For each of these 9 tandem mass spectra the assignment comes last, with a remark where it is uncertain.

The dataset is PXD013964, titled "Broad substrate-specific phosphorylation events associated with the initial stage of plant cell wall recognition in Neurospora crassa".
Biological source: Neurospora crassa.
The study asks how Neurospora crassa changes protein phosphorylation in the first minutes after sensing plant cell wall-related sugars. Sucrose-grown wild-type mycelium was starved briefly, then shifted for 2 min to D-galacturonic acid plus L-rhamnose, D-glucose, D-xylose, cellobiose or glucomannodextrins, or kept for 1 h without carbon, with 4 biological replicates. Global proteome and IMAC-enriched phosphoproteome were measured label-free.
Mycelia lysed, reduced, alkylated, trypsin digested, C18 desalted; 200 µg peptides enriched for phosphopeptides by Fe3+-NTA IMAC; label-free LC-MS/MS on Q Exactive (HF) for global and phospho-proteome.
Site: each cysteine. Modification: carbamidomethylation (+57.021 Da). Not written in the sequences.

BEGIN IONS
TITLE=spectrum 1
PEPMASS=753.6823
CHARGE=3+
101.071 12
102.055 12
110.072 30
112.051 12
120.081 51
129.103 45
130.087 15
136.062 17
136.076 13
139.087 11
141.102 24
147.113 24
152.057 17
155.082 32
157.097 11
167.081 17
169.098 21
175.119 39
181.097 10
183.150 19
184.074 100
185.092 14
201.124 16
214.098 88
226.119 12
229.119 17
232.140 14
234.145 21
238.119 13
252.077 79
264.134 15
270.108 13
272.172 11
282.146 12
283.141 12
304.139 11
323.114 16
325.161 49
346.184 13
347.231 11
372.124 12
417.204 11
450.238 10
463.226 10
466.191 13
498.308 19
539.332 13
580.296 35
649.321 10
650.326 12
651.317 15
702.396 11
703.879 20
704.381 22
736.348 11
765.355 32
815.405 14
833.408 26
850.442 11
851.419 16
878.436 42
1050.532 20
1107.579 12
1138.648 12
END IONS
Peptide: none found

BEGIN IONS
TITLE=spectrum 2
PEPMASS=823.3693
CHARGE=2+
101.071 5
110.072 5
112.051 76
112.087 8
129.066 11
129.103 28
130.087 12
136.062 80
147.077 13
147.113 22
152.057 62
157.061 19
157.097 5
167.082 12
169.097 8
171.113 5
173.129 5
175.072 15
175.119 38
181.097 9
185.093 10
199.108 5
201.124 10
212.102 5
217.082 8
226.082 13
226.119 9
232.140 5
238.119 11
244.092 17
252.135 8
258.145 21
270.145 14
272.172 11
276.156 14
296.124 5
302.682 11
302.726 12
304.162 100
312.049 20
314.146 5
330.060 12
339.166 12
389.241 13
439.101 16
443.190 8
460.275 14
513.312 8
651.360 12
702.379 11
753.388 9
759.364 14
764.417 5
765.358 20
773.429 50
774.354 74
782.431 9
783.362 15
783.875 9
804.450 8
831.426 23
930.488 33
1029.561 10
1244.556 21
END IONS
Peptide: SSSSS[Phospho]TVVENQAIEK (confidence 40%) or SSSSST[Phospho]VVENQAIEK (confidence 20%) or SSS[Phospho]SSTVVENQAIEK (confidence 15%) or SSSS[Phospho]STVVENQAIEK (confidence 15%)
Peak labels (top candidate): 147.113 = y1 | 276.156 = y2 | 389.241 = y3 | 460.275 = y4 | 702.379 = y6 | 831.426 = y7 | 930.488 = y8 | 1029.561 = y9 | 175.072 = b2 | 129.103 = y1-18 | 130.087 = y1-17 | 258.145 = y2-18 | 157.061 = b2-18 | 244.092 = b3-18 | 147.077 = a2 | 314.146 = int(NQA) | 443.190 = int(ENQA) | 101.071 = imm Q

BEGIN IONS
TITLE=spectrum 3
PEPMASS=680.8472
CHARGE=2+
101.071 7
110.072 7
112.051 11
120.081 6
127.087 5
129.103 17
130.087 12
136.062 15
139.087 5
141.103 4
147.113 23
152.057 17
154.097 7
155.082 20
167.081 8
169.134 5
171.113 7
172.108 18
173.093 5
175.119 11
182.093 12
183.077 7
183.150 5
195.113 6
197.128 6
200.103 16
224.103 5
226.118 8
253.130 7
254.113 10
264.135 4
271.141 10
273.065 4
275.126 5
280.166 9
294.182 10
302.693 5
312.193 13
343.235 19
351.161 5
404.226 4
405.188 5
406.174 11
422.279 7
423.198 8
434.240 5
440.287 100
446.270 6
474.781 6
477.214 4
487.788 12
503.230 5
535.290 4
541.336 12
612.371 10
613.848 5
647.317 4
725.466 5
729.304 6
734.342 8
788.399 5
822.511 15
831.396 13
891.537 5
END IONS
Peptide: QAATS[Phospho]PLATPPVK (confidence 98%)
Monoisotopic mass: 1359.6799 Da
Peak labels: 147.113 = y1 | 343.235 = y3 | 440.287 = y4 | 541.336 = y5 | 612.371 = y6 | 822.511 = y8 | 200.103 = b2 | 271.141 = b3 | 129.103 = y1-18 | 130.087 = y1-17 | 422.279 = y4-18 | 891.537 = y9-98 | 446.270 = y9-98^2+ | 182.093 = b2-18 | 183.077 = b2-17 | 253.130 = b3-18 | 254.113 = b3-17 | 101.071 = a1 | 172.108 = a2 | 155.082 = int(AT-18) | 169.134 = int(PV-28) | 173.093 = int(AT) | 195.113 = int(PP) | 197.128 = int(PV) | 294.182 = int(PPV)

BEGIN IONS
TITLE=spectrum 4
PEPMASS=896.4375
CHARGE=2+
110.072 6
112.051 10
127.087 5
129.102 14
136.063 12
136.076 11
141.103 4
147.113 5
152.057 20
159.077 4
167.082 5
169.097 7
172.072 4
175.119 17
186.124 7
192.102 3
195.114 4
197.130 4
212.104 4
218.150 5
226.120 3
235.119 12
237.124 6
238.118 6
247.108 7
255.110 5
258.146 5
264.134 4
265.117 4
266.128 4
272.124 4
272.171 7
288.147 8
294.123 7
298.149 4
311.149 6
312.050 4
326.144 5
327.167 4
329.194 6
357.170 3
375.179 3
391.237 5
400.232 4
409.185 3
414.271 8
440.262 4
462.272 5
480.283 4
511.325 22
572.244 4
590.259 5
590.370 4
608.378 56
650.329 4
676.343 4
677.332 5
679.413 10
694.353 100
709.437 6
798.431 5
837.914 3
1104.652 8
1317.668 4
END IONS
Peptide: YTAGGS[Phospho]APASAVAPPPVAK (confidence 85%)
Monoisotopic mass: 1790.8604 Da
Peak labels: 147.113 = y1 | 218.150 = y2 | 414.271 = y4 | 511.325 = y5 | 608.378 = y6 | 679.413 = y7 | 1104.652 = y12 | 265.117 = b2 | 129.102 = y1-18 | 247.108 = b2-18 | 590.259 = b7-98 | 237.124 = a2 | 258.146 = int(SAV) | 327.167 = int(APAS) | 391.237 = int(PPPV) | 462.272 = int(PPPVA) | 136.076 = imm Y

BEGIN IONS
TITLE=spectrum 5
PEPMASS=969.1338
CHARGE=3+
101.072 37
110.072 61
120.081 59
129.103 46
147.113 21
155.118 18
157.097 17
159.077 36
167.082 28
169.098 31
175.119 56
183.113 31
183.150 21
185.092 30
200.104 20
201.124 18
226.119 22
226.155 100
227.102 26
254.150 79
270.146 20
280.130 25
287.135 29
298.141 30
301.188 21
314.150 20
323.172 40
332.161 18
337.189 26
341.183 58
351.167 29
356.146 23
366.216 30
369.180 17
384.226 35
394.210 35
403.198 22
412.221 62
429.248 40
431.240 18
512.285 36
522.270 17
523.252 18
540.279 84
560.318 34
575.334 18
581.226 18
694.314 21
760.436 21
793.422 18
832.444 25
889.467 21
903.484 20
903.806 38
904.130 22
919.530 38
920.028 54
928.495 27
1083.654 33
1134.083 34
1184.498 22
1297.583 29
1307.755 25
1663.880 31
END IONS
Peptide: no peptide assigned

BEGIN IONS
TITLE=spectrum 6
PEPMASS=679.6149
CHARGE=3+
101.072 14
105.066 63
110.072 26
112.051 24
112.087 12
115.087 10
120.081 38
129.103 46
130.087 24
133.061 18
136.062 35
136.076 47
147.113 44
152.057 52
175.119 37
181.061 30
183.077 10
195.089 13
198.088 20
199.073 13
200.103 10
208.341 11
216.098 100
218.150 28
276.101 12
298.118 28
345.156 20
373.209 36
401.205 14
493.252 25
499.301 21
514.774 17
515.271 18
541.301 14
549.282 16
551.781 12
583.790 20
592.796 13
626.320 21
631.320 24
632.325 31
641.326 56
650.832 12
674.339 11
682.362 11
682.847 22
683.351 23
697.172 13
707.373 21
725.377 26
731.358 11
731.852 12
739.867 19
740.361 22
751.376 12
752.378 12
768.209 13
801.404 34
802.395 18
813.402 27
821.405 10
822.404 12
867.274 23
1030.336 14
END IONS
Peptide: SQFNT[Phospho]PSS[Phospho]ARPPNGGFGR (confidence 80%) or SQFNT[Phospho]PS[Phospho]SARPPNGGFGR (confidence 15%)
Peak labels (top candidate): 175.119 = y1 | 493.252 = y5 | 801.404 = y8 | 401.205 = y8^2+ | 514.774 = y10^2+ | 216.098 = b2 | 549.282 = y11-98^2+ | 592.796 = y12-98^2+ | 641.326 = y13-98^2+ | 198.088 = b2-18 | 199.073 = b2-17 | 345.156 = b3-18 | 101.072 = imm Q | 112.087 = imm R-17 | 120.081 = imm F | 515.271 = y10^2+ M+1 | 802.395 = y8 M+1

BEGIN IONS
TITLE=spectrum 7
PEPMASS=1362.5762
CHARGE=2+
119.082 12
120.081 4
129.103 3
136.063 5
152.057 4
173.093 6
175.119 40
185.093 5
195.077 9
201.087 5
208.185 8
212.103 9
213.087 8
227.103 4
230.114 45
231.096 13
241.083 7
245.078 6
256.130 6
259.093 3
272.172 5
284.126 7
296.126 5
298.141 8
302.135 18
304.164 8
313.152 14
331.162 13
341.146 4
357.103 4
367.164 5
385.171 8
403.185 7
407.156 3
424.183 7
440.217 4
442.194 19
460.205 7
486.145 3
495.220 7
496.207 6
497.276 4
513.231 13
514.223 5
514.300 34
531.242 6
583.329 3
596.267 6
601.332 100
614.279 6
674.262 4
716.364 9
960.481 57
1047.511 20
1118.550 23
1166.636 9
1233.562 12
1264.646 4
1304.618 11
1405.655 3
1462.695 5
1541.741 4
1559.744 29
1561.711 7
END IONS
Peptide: none found

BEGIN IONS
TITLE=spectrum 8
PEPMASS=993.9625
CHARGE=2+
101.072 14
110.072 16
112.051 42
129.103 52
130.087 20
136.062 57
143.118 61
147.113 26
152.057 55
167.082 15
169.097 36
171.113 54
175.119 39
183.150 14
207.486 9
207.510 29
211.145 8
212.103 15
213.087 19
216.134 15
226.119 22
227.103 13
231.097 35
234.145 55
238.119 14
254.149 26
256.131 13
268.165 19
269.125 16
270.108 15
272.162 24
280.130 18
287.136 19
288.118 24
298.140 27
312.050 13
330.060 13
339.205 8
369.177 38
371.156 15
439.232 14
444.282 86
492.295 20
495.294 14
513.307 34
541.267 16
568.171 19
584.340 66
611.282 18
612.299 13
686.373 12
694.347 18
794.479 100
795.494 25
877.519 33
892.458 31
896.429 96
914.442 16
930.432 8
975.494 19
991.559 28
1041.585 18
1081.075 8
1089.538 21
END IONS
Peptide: AVTEGTQLNT[Phospho]PLAS[Phospho]PLSK (confidence 98%)
Monoisotopic mass: 1985.9112 Da
Peak labels: 147.113 = y1 | 234.145 = y2 | 444.282 = y4 | 611.282 = y5 | 892.458 = y8 | 171.113 = b2 | 272.162 = b3 | 129.103 = y1-18 | 130.087 = y1-17 | 216.134 = y2-18 | 513.307 = y5-98 | 584.340 = y6-98 | 794.479 = y8-98 | 975.494 = y9-98 | 1089.538 = y10-98 | 254.149 = b3-18 | 541.267 = b6-18 | 143.118 = a2 | 183.150 = int(PL-28) | 211.145 = int(PL) | 213.087 = int(TE-18) | 231.097 = int(TE) | 269.125 = int(GTQ-18) | 270.108 = int(TEG-18) | 287.136 = int(GTQ) | 288.118 = int(TEG) | 101.072 = imm Q | 795.494 = y8-98 M+1

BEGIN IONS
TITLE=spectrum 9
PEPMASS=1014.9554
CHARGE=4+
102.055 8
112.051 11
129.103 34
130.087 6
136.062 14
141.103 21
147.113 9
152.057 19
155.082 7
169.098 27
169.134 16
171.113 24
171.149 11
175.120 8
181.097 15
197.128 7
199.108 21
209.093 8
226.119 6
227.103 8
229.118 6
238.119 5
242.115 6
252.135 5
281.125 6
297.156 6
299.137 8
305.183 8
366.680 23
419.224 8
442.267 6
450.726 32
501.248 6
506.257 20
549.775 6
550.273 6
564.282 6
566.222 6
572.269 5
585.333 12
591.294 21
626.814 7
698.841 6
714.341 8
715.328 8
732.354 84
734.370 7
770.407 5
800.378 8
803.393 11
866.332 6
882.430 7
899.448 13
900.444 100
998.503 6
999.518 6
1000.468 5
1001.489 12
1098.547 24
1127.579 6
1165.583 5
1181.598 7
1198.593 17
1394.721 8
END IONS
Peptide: no reliable match